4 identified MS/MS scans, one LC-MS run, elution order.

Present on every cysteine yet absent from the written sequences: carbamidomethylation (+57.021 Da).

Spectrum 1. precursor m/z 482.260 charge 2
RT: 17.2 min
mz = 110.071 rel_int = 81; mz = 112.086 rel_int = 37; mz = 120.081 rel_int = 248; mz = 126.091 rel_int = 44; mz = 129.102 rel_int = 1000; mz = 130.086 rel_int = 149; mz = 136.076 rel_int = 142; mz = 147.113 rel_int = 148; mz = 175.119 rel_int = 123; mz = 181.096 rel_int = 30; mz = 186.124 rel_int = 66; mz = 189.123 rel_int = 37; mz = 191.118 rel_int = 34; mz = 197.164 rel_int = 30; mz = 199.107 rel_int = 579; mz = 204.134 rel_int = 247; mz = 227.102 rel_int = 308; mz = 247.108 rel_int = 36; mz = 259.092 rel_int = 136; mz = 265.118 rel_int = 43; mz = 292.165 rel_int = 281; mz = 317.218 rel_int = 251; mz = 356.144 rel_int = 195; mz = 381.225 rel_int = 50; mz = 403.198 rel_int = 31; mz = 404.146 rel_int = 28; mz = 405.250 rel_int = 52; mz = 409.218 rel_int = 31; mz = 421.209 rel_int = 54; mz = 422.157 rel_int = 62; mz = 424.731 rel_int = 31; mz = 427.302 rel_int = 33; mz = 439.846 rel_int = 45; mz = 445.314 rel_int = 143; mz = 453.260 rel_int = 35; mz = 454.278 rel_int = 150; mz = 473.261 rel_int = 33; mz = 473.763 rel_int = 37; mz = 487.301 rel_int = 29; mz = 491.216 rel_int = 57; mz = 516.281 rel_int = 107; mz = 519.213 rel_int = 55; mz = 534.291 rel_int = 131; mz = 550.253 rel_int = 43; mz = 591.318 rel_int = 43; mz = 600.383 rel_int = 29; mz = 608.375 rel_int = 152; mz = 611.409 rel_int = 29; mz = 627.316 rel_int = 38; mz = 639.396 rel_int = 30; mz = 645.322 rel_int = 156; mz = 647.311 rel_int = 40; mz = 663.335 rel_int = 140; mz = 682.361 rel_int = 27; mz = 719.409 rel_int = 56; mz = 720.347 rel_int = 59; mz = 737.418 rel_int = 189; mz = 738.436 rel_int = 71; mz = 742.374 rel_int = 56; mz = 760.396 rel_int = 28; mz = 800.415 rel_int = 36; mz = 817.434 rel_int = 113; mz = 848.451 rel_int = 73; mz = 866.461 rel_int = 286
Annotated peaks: 129.10 -> y1-H2O, 130.09 -> y1-NH3, 136.08 -> immonium Y, 147.11 -> y1, 186.12 -> y2-H2O, 199.11 -> a2, 204.13 -> y2, 227.10 -> b2, 259.09 -> EE internal, 292.17 -> YK internal, 317.22 -> y3, 356.14 -> b3, 403.20 -> EYK-H2O internal, 404.15 -> EEY-H2O internal, 405.25 -> YKL internal, 421.21 -> EYK internal, 422.16 -> EEY internal, 424.73 -> y7-H2O++, 427.30 -> y4-H2O, 445.31 -> y4, 473.26 -> p-H2O++, 473.76 -> p-H2O++ 13C, 491.22 -> a4, 519.21 -> b4, 534.29 -> EYKL internal, 550.25 -> EEYK internal, 608.38 -> y5, 647.31 -> b5, 719.41 -> y6-H2O, 737.42 -> y6, 742.37 -> b6-H2O, 760.40 -> b6, 848.45 -> y7-H2O, 866.46 -> y7
Likeliest peptide: PEEYKLGK
Estimated probability: 99%

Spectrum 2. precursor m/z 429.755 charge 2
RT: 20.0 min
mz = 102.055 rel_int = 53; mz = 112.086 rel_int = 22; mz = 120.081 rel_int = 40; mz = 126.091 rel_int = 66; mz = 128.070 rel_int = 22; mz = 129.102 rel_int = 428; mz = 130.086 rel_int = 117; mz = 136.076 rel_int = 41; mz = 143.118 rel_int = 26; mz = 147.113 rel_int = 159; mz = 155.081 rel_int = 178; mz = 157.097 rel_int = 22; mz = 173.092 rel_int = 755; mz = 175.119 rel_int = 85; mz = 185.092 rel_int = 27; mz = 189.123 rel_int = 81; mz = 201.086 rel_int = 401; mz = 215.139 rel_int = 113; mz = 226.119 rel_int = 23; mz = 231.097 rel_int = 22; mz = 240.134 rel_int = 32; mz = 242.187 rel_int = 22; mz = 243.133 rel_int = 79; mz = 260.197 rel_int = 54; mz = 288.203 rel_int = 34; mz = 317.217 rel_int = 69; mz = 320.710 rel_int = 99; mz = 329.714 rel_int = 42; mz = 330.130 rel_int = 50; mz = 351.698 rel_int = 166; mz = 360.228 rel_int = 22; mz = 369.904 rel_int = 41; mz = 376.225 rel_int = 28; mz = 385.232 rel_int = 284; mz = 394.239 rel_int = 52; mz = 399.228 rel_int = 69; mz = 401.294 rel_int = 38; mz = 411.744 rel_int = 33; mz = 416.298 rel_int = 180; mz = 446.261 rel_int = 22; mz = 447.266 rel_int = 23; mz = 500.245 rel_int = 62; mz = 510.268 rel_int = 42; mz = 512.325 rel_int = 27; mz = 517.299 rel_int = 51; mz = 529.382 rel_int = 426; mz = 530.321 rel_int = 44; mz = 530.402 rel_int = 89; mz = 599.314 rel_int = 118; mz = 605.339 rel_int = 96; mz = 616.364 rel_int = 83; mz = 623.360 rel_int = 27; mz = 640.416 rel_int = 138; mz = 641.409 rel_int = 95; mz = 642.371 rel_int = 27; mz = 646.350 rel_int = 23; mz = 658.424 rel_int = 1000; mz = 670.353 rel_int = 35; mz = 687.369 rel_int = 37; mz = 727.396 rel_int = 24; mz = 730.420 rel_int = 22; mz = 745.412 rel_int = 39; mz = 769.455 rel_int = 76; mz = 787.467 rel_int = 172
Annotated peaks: 102.06 -> immonium E, 112.09 -> immonium R-NH3, 129.10 -> y1-H2O, 130.09 -> y1-NH3, 147.11 -> y1, 173.09 -> a2, 201.09 -> b2, 215.14 -> EI-CO internal, 242.19 -> y2-H2O, 243.13 -> EI internal, 260.20 -> y2, 320.71 -> y5-H2O++, 329.71 -> y5++, 330.13 -> b3, 385.23 -> y6-H2O++, 394.24 -> y6++, 416.30 -> y3, 529.38 -> y4, 599.31 -> b5, 640.42 -> y5-H2O, 658.42 -> y5, 769.46 -> y6-H2O, 787.47 -> y6
Likeliest peptide: AEEIRIK
Estimated probability: 99%

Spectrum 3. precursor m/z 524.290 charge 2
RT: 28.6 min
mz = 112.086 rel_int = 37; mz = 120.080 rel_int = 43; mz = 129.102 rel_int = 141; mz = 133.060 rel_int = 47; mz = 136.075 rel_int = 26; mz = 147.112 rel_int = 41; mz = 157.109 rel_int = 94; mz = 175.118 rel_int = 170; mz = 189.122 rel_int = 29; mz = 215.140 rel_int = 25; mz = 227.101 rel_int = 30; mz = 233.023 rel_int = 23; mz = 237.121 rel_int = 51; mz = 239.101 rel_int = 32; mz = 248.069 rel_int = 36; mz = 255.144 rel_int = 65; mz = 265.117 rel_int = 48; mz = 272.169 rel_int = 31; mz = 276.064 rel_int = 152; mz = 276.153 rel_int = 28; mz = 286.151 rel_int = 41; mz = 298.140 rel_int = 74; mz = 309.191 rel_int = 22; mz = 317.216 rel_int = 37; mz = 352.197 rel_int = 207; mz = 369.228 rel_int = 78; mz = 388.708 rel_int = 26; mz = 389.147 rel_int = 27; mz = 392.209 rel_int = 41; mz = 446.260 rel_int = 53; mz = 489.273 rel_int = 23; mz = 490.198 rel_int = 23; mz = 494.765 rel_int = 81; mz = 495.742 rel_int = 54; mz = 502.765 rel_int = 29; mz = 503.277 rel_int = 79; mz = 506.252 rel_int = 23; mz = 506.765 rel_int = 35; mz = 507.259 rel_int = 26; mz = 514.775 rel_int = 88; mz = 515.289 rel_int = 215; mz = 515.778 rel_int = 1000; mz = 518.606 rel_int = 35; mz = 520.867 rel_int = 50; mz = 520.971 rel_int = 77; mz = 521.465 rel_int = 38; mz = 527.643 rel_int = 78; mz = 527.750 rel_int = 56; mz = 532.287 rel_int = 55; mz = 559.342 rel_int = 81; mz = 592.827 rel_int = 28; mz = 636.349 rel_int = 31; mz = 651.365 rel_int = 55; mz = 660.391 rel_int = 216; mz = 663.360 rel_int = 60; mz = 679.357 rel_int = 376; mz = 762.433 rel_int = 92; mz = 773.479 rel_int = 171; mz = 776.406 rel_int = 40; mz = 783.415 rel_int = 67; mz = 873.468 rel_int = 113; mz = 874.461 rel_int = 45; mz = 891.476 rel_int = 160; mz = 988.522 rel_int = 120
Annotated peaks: 112.09 -> immonium R-NH3, 120.08 -> immonium F, 157.11 -> y1-H2O, 175.12 -> y1, 255.14 -> y2-NH3, 272.17 -> y2, 286.15 -> b2, 352.20 -> y3-NH3, 369.23 -> y3, 388.71 -> b6++, 515.29 -> p-H2O++, 515.78 -> p-NH3++, 532.29 -> b4, 651.37 -> a5, 663.36 -> y5, 679.36 -> b5, 762.43 -> y6, 776.41 -> b6, 873.47 -> b7, 891.48 -> y7
Likeliest peptide: REVFFPPR
Estimated probability: 99%

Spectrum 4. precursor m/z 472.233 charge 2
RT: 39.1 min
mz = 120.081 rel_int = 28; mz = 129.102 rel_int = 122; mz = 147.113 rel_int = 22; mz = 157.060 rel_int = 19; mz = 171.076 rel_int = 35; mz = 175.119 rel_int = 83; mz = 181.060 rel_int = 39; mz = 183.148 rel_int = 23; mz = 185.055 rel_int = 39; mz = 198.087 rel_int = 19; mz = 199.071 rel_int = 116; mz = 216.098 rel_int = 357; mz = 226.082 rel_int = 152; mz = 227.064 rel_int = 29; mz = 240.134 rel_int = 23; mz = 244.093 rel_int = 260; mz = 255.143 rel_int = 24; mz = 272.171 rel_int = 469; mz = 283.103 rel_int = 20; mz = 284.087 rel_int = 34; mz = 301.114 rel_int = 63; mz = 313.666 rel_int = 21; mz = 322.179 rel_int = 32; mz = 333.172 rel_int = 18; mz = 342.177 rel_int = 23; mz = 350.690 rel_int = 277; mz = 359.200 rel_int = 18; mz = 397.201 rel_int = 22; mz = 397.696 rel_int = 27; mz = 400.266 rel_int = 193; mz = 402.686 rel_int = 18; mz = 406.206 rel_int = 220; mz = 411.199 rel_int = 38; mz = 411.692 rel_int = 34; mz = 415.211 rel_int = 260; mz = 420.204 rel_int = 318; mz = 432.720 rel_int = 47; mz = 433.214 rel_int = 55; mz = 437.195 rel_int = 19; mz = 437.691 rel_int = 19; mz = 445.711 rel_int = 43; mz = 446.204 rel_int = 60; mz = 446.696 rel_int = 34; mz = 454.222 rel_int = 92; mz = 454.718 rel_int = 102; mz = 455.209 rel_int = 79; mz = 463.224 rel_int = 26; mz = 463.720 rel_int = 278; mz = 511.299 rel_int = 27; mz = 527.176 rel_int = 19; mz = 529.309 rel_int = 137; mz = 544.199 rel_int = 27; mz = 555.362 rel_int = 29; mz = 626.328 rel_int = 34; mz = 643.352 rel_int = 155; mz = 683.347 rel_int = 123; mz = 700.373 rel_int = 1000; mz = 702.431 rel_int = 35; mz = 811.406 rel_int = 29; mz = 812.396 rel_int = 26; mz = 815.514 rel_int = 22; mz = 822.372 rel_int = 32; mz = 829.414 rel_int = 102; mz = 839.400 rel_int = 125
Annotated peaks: 175.12 -> y1, 216.10 -> a2, 226.08 -> b2-H2O, 227.06 -> b2-NH3, 244.09 -> b2, 255.14 -> y2-NH3, 272.17 -> y2, 283.10 -> b3-H2O, 284.09 -> b3-NH3, 301.11 -> b3, 313.67 -> y5-NH3++, 322.18 -> y5++, 342.18 -> y6-NH3++, 350.69 -> y6++, 400.27 -> y3, 406.21 -> y7-H2O++, 415.21 -> y7++, 463.22 -> p-H2O++, 463.72 -> p-NH3++, 511.30 -> y4-H2O, 527.18 -> b5-NH3, 529.31 -> y4, 544.20 -> b5, 626.33 -> y5-NH3, 643.35 -> y5, 683.35 -> y6-NH3, 700.37 -> y6, 811.41 -> y7-H2O, 812.40 -> y7-NH3, 829.41 -> y7
Likeliest peptide: NEGNEKPR
Estimated probability: 99%

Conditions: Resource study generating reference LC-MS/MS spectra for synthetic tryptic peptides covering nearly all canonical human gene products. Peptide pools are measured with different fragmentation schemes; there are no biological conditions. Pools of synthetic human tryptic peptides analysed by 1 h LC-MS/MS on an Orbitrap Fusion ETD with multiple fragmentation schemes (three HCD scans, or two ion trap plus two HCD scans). Conditions of this sample: run type: standard. These are HCD spectra. These are synthetic peptides, not a digest.